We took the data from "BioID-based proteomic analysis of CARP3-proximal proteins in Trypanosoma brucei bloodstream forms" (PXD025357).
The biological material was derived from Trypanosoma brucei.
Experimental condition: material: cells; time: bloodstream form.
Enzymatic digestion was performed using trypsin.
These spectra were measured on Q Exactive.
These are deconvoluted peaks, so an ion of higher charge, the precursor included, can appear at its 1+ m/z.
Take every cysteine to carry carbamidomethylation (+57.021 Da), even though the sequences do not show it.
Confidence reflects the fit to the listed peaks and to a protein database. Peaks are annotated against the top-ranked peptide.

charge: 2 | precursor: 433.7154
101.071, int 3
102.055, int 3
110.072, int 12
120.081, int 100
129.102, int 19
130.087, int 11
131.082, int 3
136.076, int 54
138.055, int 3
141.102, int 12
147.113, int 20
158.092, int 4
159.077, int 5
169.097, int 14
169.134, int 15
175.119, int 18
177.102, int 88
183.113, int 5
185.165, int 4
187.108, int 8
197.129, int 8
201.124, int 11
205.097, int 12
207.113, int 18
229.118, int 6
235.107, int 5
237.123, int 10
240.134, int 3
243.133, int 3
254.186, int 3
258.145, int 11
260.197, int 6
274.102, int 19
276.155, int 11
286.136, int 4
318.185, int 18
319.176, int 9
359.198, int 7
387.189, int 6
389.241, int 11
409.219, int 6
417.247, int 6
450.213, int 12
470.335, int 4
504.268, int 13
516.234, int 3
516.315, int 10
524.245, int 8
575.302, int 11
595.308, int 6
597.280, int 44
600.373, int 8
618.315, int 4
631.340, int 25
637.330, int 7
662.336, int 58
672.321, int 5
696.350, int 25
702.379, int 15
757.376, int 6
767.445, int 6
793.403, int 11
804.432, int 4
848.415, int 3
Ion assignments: {"y_1 +K": 147.113, "y_2 +E": 276.155, "y_3 +L": 389.241, "y_4 +D": 504.268, "y_5 +A": 575.302, "y_6 +S": 662.336, "b_2 +GF": 205.097, "y_1-H2O": 129.102, "y_1-NH3": 130.087, "y_2-H2O": 258.145, "a_2": 177.102, "internal SAD": 274.102, "internal SADL": 387.189, "immonium E": 102.055, "immonium F": 120.081}
Match: GFSADLEK, 99%
Modifications: none; Chemical formula: C38H59N9O14; Explained intensity: 45%; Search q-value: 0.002; Protein: non-specific serine/threonine protein kinase (Tb03.3K10.210, Q57V67); Protein positions: 284-291; Measured neutral mass: 865.416 Da; Residues the ladder does not order: G1-F2